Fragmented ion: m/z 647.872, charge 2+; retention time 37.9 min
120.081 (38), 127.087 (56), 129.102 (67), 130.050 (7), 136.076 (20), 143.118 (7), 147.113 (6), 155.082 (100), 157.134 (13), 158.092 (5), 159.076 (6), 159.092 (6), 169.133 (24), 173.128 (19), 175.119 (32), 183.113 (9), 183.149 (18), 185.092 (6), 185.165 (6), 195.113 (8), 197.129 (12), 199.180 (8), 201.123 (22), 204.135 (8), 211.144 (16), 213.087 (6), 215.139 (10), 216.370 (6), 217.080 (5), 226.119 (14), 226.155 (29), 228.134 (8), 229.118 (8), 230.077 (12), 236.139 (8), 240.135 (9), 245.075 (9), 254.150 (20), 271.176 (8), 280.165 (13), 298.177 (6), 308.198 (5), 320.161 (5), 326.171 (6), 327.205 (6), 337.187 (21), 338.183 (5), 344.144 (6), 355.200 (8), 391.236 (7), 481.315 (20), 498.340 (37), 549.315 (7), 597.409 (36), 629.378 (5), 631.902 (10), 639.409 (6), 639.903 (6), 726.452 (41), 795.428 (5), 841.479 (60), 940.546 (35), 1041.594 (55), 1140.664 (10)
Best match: GPVTVDEVPIIR (almost certain)
Explained intensity: 69%
Bonds covered: 8 of 11
Cleavage: one end was not made by the enzyme
Ion assignments:
127.09,a2
155.08,b2
158.09,y1-17
169.13,int PV-28
173.13,int VT-28
175.12,y1
183.11,int VT-18
183.15,int PI-28
197.13,int PV
201.12,int VT
211.14,int PI
226.16,a3
229.12,int EV
236.14,b3-18
245.08,int DE
254.15,b3
271.18,y2-17
280.17,int PVT-18
298.18,int PVT
326.17,int EVP
327.21,a4
337.19,b4-18
344.14,int VDE
355.20,b4
481.32,y4-17
498.34,y4
597.41,y5
726.45,y6
841.48,y7
940.55,y8
1041.59,y9
1140.66,y10

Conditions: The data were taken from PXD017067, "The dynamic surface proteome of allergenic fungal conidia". Experimental condition: organism: Alternaria alternata; material: resting conidia. Peptides were produced with trypsin as the protease. The instrument in this experiment was Q Exactive.